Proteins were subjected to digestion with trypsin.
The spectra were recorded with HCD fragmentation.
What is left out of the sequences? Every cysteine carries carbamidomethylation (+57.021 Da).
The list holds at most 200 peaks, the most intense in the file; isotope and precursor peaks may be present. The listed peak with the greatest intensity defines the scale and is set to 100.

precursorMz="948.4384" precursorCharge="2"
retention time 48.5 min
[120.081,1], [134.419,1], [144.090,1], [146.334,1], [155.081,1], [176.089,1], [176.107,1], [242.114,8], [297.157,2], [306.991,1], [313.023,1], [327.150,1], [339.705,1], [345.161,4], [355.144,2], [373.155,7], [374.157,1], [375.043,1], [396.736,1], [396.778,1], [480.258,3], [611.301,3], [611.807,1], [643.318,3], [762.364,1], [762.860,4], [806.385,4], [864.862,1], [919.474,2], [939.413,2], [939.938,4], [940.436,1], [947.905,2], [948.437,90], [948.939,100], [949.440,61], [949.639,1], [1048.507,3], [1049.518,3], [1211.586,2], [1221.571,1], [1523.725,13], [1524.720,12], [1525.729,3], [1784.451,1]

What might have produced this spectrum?
PGSMPTNYELYYGFTR (firm)

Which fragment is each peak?
precursor(2+) M+1: 948.939
precursor(2+): 948.437
precursor(2+) M+2: 949.440
y12: 1523.725
y12 M+1: 1524.720
b3: 242.114
b4: 373.155
a4: 345.161
y6: 806.385
precursor-NH3(2+): 939.938
y12 M+2: 1525.729
y8: 1048.507
y8 M+1: 1049.518
y4: 480.258
y5: 643.318
y7: 919.474
y9: 1211.586
b4-H2O: 355.144
y12(2+): 762.364
precursor-NH3(2+) M+1: 940.436
b4 M+1: 374.157
imm(F): 120.081
b2: 155.081

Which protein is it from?
Oxysterol-binding protein-related protein 6 (OSBPL6, Q9BZF3), residues 815 to 830.

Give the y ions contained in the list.
y4, y5, y6, y7, y8, y9 and y12.

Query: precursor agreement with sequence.
Expected m/z 948.4353; deviation +3.3 ppm.